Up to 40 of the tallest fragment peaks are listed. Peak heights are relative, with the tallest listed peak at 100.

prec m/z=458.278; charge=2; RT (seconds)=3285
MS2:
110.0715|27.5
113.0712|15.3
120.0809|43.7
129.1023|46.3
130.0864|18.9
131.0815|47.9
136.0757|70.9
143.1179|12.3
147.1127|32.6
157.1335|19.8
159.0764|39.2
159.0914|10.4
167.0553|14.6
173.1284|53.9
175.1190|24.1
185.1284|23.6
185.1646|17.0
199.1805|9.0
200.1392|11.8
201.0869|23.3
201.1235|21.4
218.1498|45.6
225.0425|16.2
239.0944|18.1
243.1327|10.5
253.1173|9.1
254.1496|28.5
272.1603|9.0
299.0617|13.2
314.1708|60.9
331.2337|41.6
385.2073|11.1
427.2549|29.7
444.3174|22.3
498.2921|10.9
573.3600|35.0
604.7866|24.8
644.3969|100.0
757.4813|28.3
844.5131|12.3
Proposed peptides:
#1 ASLAEILAK, probability 99%
Molecular formula: C41H74N10O13 | Monoisotopic mass: 914.5437 Da | Bond coverage: 8 of 8 | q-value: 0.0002 | Taxon: Drosophila melanogaster | Measured neutral mass: 914.541 Da | Cleavage: one end was not made by the enzyme | Order taken from the database: none
Fragment assignments: 644.40 -> y6 | 314.17 -> int. LAE | 131.08 -> a2 | 129.10 -> y1-H2O | 218.15 -> y2 | 331.23 -> y3 | 159.08 -> b2 | 573.36 -> y5 | 147.11 -> y1 | 427.25 -> int. LAEI | 254.15 -> b3-H2O | 757.48 -> y7 | 185.13 -> int. LA | 201.09 -> int. AE | 444.32 -> y4 | 201.12 -> y2-NH3 | 157.13 -> int. LA-CO | 130.09 -> y1-NH3 | 844.51 -> y8 | 200.14 -> y2-H2O | 243.13 -> int. EI | 272.16 -> b3

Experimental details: Source species: Drosophila melanogaster. Enzyme: trypsin. Which instrument and fragmentation? Q Exactive and HCD.